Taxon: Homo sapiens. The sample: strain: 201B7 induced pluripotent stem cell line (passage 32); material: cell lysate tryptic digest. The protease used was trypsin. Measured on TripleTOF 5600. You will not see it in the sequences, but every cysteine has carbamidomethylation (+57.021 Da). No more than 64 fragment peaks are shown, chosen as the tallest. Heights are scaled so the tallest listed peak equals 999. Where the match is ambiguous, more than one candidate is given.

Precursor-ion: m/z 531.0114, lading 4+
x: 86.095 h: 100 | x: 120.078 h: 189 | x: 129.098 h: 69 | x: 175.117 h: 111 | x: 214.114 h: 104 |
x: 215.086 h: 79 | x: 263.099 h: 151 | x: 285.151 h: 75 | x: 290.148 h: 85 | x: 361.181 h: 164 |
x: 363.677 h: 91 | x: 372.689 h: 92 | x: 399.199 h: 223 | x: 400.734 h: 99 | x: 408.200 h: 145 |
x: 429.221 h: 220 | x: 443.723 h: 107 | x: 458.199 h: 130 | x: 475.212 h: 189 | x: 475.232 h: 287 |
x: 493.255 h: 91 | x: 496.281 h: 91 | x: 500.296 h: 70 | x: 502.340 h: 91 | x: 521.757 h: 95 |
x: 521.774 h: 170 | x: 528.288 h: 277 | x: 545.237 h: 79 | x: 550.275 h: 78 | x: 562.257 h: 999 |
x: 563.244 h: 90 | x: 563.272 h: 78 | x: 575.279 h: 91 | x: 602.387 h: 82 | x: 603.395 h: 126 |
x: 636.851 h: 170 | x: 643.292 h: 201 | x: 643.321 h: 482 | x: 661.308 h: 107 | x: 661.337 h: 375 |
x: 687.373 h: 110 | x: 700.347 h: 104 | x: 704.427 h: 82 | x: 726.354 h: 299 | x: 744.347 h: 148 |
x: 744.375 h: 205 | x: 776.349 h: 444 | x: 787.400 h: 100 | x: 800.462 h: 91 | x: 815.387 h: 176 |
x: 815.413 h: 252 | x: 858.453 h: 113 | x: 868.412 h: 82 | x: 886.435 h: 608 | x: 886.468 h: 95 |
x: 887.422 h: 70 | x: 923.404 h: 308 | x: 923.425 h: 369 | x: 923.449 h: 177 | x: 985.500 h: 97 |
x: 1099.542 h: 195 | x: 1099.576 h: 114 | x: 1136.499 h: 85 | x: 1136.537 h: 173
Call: RGTGGVDTAAVGGVFDVSNADR
Match confidence: firm
Theoretical neutral mass: 2120.0247 Da
Bond coverage: 17 of 21
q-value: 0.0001
Source protein: Creatine kinase B-type (CKB, P12277)
Protein's organism: Homo sapiens
Peak assignments: y1+ at 175.117; y2+ at 290.148; y3+ at 361.181; b8-H2O++ at 363.677; b8++ at 372.689; b9-H2O++ at 399.199; b9++ at 408.200; b5+ at 429.221; b10++ at 443.723; y4-NH3+ at 458.199; y4+ at 475.232; b11++ at 493.255; a6+ at 500.296; b12++ at 521.774; b6+ at 528.288; y5-NH3+ at 545.237; b13++ at 550.275; y5+ at 562.257; b7+ at 643.321; y6+ at 661.337; b8-H2O+ at 726.354; b8+ at 744.375; y7+ at 776.349; b18-NH3++ at 815.387; b9+ at 815.413; b10-H2O+ at 868.412; b10+ at 886.435; y8+ at 923.425; b11+ at 985.500; b13+ at 1099.542; y11+ at 1136.537